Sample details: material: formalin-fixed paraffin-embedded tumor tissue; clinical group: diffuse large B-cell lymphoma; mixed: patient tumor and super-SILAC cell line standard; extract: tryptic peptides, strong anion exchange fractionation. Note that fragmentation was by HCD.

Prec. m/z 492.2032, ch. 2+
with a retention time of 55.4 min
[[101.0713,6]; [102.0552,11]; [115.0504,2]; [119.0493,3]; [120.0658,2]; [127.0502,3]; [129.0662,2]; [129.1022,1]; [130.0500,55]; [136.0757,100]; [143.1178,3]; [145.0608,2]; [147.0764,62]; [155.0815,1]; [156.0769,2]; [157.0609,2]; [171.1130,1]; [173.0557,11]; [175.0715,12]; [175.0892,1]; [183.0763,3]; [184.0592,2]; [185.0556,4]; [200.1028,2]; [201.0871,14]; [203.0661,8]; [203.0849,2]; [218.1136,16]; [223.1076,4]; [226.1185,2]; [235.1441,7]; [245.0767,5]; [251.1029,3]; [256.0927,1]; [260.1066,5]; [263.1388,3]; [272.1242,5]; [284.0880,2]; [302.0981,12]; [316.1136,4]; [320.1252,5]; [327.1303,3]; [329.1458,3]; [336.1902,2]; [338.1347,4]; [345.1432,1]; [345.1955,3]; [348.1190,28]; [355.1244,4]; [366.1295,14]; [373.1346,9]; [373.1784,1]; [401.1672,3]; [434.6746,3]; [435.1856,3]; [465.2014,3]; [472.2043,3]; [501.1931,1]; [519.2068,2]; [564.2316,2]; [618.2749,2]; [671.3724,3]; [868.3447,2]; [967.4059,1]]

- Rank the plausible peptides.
  DSYVGDEAQ
Chance of being right: 98%
Runners-up: n/a

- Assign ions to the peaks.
  Imm-Q = 101.0713, Imm-E = 102.0552, y1-H2O = 129.0662, y1-NH3 = 130.0500, Imm-Y = 136.0757, internal-GD-CO = 145.0608, y1 = 147.0764, internal-GD = 173.0557, a2 = 175.0715, b2-H2O = 185.0556, y2-H2O = 200.1028, y2-NH3 = 201.0871, b2 = 203.0661, y2 = 218.1136, internal-SY-CO = 223.1076, internal-YV-CO = 235.1441, internal-DE = 245.0767, internal-SY = 251.1029, internal-YV = 263.1388, internal-VGD = 272.1242, internal-GDE-H2O = 284.0880, internal-GDE = 302.0981, internal-DEA = 316.1136, y3-H2O = 329.1458, a3 = 338.1347, b3-H2O = 348.1190, b3 = 366.1295, internal-GDEA = 373.1346, internal-VGDE = 401.1672, internal-YVGD = 435.1856, b4 = 465.2014, y5-H2O = 501.1931, y5 = 519.2068, y6 = 618.2749